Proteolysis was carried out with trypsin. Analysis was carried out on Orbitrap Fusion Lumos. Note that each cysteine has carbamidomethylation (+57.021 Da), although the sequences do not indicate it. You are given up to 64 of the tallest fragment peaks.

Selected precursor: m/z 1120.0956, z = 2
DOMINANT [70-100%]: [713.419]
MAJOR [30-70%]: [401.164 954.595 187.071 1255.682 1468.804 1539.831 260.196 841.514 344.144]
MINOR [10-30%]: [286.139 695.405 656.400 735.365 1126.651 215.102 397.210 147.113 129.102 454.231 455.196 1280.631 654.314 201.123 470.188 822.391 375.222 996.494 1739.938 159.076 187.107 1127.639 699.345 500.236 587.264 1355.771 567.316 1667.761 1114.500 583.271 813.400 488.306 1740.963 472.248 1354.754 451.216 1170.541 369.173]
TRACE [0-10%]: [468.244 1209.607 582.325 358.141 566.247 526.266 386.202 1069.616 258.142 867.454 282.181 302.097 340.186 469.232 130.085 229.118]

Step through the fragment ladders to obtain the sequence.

For precursor m/z 1120.0956 and charge 2+: neutral mass 2238.177 Da.

Stepping through the y ions from the C-terminus, beginning from water plus a proton (19.018):
y1 147.113: +128.095 = K
y2 260.196: +113.083 = L/I
y3 375.222: +115.026 = D
y4 488.306: +113.084 = L/I
y6 656.400: +168.094 = maybe A + P; order not shown
y7 713.419: +57.019 = G
y8 841.514: +128.095 = K
y9 954.595: +113.081 = L/I
y10 1069.616: +115.021 = D
y11 1126.651: +57.035 = G
y12 1255.682: +129.031 = E
y13 1354.754: +99.072 = V
y14 1468.804: +114.050 = N
y15 1539.831: +71.027 = A
y17 1739.938: +200.107 = maybe L/I + S, or T + V; order not shown
Delta (MH+ - last y): 499.25 = a gap, left open

b series, read from the N-terminus, beginning at a proton (1.007):
b? 187.071: +186.064 = maybe W, or A + D, or E + G; order not shown
b? 286.139: +99.068 = V
b? 401.164: +115.025 = D
b? 500.236: +99.072 = V
b? 587.264: +87.028 = S
b? 1170.541: +583.277 = a gap, left open

Across the two ladders, b 587.264 to the complement of y 1539.831: 113.10 = L/I

Result: (186.064 Da)VDVSLANVEGDLKG(168.094 Da)LDLK, incomplete where a mass is shown. Leu and Ile weigh the same, so both are written L.

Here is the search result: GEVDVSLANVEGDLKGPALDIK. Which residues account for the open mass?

Gap 186.064 -> GE (186.064)
Gap 168.094 -> PA (168.090)
The peptide's calculated mass is 2238.174 Da.

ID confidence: 0.99
Assignments:
713.42  y7
401.16  b4
954.60  y9
187.07  b2
1255.68  y12
1468.80  y14
1539.83  y15
260.20  y2
841.51  y8
344.14  internal-EVD
286.14  b3
695.41  y7-H2O
656.40  y6
1126.65  y11
215.10  internal-VD
397.21  internal-PALD
147.11  y1
129.10  y1-H2O
201.12  internal-SL
375.22  y3
1739.94  y17
159.08  a2
187.11  internal-VS
500.24  b5
587.26  b6
488.31  y4
1354.75  y13
1170.54  b12
386.20  internal-SLAN
1069.62  y10
258.14  a3
282.18  internal-PAL
302.10  internal-EGD
130.09  y1-NH3
229.12  internal-EV